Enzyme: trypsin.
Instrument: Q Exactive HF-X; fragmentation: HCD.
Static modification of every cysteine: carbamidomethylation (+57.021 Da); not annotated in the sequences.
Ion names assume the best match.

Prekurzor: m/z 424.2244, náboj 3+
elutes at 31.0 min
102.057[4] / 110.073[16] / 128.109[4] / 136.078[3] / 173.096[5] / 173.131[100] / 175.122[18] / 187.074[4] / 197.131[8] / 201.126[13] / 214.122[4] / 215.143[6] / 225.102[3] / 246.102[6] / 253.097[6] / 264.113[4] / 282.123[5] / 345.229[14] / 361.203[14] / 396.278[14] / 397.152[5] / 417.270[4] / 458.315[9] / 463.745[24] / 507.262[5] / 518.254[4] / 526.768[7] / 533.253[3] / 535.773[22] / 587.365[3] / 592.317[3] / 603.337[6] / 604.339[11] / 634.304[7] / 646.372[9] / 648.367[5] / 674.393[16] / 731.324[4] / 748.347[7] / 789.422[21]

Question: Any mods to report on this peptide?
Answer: Negative.

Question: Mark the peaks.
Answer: 175.12 y1 +R; 345.23 y3 +AV; 458.32 y4 +I; 587.37 y5 +E; 674.39 y6 +S; 789.42 y7 +D; 463.75 y8 2+ +H; 507.26 y9 2+ +S; 535.77 y10 2+ +G; 592.32 y11 2+ +L; 201.13 b2 +SL; 526.77 y10-H2O 2+; 173.13 a2; 225.10 SH internal; 253.10 HD internal; 264.11 GSH-H2O internal; 282.12 GSH internal; 397.15 GSHD internal; 102.06 imm(E); 110.07 imm(H)

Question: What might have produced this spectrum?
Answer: SLGSHDSEIAVR
Match confidence: 0.99
Also possible: none found